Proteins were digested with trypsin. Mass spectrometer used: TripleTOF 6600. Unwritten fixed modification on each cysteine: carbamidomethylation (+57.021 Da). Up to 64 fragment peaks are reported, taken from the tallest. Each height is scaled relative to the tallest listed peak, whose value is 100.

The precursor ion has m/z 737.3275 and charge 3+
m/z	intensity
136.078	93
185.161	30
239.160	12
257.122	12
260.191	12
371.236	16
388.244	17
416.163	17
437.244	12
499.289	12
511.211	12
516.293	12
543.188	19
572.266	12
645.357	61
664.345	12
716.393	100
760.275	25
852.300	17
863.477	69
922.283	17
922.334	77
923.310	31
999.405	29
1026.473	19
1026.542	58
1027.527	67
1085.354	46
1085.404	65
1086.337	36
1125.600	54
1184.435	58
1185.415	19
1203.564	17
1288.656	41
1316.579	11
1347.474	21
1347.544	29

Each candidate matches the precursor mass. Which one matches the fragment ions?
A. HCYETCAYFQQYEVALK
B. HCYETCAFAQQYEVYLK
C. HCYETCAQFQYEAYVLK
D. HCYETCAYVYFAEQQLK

D, i.e. HCYETCAYVYFAEQQLK. Matched fragment ions of the b and y series: 6 for A, 3 for B, 3 for C and 13 for D.

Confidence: confident
Identified fragments:
- y6, 716.393
- immonium Y, 136.078
- b7, 922.334
- y7, 863.477
- b8, 1085.404
- y5, 645.357
- y8, 1026.542
- b9, 1184.435
- y9, 1125.600
- y10, 1288.656
- b10, 1347.544
- b8(2+), 543.188
- y3, 388.244
- y3-NH3, 371.236
- int QQ, 257.122
- y2, 260.191
- y4-NH3, 499.289
- int YFAE, 511.211